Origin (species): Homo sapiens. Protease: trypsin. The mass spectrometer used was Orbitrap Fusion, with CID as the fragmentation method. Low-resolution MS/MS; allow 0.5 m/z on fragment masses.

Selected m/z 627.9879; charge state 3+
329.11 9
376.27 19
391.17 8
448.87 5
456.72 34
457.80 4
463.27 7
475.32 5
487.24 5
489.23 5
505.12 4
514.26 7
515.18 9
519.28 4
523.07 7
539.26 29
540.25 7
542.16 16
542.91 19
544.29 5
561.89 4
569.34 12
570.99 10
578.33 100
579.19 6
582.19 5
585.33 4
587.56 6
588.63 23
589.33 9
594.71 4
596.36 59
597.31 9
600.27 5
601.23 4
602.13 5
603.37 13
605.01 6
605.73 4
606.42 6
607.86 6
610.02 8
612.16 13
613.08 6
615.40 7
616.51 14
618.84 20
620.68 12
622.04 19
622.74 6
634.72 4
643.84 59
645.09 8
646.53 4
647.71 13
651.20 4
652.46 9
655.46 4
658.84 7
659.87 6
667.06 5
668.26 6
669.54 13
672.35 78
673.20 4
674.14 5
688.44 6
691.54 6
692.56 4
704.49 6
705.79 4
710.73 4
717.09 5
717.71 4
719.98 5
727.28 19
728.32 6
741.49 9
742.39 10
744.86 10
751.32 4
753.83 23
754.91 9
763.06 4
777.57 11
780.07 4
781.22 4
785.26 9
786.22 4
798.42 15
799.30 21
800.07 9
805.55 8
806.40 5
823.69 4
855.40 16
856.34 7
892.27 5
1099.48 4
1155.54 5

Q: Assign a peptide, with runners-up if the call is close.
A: (+229.16)-GEAGPTGPMGAMGPLGPR
Reliability: 99%
Could also be: none close

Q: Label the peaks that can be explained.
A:
m/z 329.11: y3
m/z 539.26: y5
m/z 596.36: y6
m/z 727.28: y7
m/z 798.42: y8
m/z 855.40: y9
m/z 542.16: y11²⁺
m/z 570.99: y12²⁺
m/z 487.24: b3
m/z 544.29: b4
m/z 742.39: b6
m/z 799.30: b7
m/z 542.91: b10²⁺
m/z 1155.54: b11
m/z 643.84: b12²⁺
m/z 672.35: b13²⁺
m/z 777.57: b15²⁺
m/z 569.34: b11-H2O²⁺
m/z 578.33: b11²⁺ or y6-H2O
m/z 622.04: p-H2O³⁺
m/z 540.25: y5 iso1
m/z 597.31: y6 iso1
m/z 728.32: y7 iso1
m/z 856.34: y9 iso1

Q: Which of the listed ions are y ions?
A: y3, y5, y6, y7, y8, y9, y11 and y12.

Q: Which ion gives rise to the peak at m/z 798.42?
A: m/z 798.42 = y8; the last 8 residues (AMGPLGPR), charge 1+.